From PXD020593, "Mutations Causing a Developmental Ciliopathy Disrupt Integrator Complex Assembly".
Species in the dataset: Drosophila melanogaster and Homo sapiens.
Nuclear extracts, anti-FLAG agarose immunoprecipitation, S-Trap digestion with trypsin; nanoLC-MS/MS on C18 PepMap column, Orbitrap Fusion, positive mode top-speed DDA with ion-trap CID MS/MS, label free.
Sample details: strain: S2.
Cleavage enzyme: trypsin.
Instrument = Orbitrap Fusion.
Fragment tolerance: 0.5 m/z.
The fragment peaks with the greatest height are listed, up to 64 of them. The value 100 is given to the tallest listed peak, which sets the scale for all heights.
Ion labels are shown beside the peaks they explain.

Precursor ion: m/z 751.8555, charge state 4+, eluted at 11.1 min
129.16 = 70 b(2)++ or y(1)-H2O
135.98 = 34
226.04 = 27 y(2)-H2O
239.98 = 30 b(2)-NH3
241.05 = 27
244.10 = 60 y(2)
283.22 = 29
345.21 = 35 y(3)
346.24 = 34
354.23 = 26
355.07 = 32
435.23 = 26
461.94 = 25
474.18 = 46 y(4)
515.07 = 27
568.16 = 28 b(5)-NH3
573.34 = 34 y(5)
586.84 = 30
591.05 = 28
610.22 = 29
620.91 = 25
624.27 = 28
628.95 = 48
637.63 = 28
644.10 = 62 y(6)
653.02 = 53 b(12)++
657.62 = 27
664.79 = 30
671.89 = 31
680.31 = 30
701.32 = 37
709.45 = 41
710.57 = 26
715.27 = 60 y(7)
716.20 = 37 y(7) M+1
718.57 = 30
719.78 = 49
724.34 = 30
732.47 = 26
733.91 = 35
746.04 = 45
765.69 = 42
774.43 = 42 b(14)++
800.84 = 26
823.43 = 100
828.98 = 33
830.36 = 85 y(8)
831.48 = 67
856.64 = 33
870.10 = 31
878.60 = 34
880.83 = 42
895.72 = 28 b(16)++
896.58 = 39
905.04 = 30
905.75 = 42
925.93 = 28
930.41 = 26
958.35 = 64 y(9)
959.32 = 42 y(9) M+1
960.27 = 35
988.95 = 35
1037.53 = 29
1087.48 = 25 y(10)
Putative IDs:
  QKAQEPTSHPAENENQQEQDAAVETPK	firm, 99%
Mods: none; Chemical formula: C123H194N38O50; Monoisotopic mass: 3003.3806 Da; Matched intensity: 34%; Protein match: Glucosidase II subunit alpha (GCS2alpha, Q7KMM4); Location: 169-195; Species: Drosophila melanogaster; Observed mass: 3003.393 Da